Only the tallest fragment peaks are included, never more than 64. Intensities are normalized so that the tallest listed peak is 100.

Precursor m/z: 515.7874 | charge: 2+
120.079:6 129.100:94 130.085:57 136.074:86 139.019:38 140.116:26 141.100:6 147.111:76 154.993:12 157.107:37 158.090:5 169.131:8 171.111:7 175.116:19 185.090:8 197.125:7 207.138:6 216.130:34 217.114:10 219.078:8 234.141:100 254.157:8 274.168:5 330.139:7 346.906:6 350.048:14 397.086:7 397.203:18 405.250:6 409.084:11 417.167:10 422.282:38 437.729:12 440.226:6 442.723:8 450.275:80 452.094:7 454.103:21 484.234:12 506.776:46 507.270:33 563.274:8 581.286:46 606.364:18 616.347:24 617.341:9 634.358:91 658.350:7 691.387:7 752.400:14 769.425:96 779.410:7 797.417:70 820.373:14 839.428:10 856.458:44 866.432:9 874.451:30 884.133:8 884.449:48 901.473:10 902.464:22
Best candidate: RPPVPSYSK, 99%
Calculated mass: 1029.5607 Da
Precursor error: -0.5 ppm
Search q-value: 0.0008
Peak labels: y1 at 147.111 | y2 at 234.141 | y3 at 397.203 | y4 at 484.234 | y5 at 581.286 | y8 at 874.451 | y8^2+ at 437.729 | b2 at 254.157 | b4 at 450.275 | b5^2+ at 274.168 | b6 at 634.358 | b7 at 797.417 | b8 at 884.449 | b8^2+ at 442.723 | y1-H2O at 129.100 | y1-NH3 at 130.085 | y2-H2O at 216.130 | y2-NH3 at 217.114 | y5-H2O at 563.274 | b6-H2O at 616.347 | b7-H2O at 779.410 | b8-H2O at 866.432 | a4 at 422.282 | a6 at 606.364 | a7 at 769.425 | a8 at 856.458 | p-H2O^2+ at 506.776 | p-NH3^2+ at 507.270 | int. PV-CO at 169.131 | int. PS at 185.090 | int. PV at 197.125 | Imm-Y at 136.074

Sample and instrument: For digestion, trypsin was used. MS instrument: Orbitrap Exploris 480 | fragmentation: HCD.